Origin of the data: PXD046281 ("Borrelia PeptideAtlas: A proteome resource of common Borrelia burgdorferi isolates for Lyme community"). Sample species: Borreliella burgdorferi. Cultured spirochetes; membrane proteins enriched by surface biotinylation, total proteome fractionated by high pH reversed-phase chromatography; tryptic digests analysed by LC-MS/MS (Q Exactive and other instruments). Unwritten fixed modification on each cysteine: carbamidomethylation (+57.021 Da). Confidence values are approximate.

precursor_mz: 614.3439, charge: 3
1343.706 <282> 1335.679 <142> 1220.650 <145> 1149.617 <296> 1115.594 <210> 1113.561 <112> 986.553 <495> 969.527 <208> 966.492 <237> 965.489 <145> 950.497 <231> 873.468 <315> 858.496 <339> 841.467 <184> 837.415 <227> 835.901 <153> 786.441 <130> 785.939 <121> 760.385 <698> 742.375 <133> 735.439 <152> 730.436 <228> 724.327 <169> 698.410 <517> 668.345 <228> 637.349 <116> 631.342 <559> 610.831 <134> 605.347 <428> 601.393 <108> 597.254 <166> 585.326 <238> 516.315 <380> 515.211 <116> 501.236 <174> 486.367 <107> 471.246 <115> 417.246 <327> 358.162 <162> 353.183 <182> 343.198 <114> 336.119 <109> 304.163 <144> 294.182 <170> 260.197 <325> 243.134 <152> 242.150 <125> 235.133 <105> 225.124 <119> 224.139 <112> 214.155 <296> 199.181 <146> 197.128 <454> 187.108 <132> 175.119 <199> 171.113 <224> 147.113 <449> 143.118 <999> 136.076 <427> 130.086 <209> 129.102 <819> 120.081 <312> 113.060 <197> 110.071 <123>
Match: no reliable match
Precursor neutral mass: 1840.010 Da